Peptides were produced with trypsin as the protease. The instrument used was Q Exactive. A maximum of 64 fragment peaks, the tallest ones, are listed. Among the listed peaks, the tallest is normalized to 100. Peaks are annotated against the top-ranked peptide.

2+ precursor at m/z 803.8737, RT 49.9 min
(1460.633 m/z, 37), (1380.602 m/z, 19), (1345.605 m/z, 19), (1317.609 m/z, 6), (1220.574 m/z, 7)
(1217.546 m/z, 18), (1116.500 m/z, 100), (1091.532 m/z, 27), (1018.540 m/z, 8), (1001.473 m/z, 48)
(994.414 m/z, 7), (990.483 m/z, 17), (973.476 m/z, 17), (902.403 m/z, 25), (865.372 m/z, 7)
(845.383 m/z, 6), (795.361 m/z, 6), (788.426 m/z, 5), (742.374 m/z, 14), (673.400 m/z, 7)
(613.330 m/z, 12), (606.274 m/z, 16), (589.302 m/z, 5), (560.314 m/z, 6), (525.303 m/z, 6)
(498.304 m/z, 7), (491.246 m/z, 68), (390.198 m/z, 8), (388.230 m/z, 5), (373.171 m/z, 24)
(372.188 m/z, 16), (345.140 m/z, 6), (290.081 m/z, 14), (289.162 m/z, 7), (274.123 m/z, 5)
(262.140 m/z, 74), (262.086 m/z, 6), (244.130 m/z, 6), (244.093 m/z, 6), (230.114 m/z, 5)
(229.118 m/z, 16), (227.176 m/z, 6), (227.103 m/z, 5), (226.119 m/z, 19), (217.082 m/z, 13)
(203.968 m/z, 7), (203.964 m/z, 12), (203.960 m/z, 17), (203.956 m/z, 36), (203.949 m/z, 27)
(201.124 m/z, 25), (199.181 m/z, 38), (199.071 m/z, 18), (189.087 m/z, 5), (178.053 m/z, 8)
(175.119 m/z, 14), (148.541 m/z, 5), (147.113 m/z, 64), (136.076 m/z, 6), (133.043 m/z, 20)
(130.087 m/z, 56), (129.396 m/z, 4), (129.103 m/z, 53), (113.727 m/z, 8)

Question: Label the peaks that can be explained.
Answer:
| m/z | ion |
|---|---|
| 147.113 | y1 +K |
| 262.140 | y2 +D |
| 390.198 | y3 +Q |
| 491.246 | y4 +T |
| 606.274 | y5 +D |
| 865.372 | y8 +CGV |
| 994.414 | y9 +E |
| 229.118 | b2 +DL |
| 498.304 | b4 +IR |
| 613.330 | b5 +D |
| 742.374 | b6 +E |
| 845.383 | b7 +C |
| 902.403 | b8 +G |
| 1001.473 | b9 +V |
| 1116.500 | b10 +D |
| 1217.546 | b11 +T |
| 1345.605 | b12 +Q |
| 1460.633 | b13 +D |
| 129.103 | y1-H2O |
| 130.087 | y1-NH3 |
| 244.130 | y2-H2O |
| 372.188 | y3-H2O |
| 373.171 | y3-NH3 |
| 201.124 | a2 |
| 973.476 | a9 |
| 1317.609 | a12 |
| 795.361 | precursor-NH3 2+ |
| 189.087 | internal-DT-CO |
| 199.071 | internal-DT-H2O |
| 199.181 | internal-LI-CO |
| 217.082 | internal-DT |
| 227.176 | internal-LI |
| 230.114 | internal-TQ |
| 244.093 | internal-QD |
| 290.081 | internal-ECG |
| 345.140 | internal-DTQ |

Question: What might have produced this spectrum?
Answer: DLIRDECGVDTQDK
Posterior probability: 99%

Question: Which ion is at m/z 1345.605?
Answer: The peak at m/z 1345.605 is assigned to b12, which represents the first 12 residues (DLIRDECGVDTQ), charge 1+.

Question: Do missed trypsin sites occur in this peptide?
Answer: The sequence shows 1: after R4.

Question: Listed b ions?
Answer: b2, b4, b5, b6, b7, b8, b9, b10, b11, b12 and b13.

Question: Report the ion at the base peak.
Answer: The annotation at m/z 1116.500 is b10, which stands for the first 10 residues (DLIRDECGVD), charge 1+.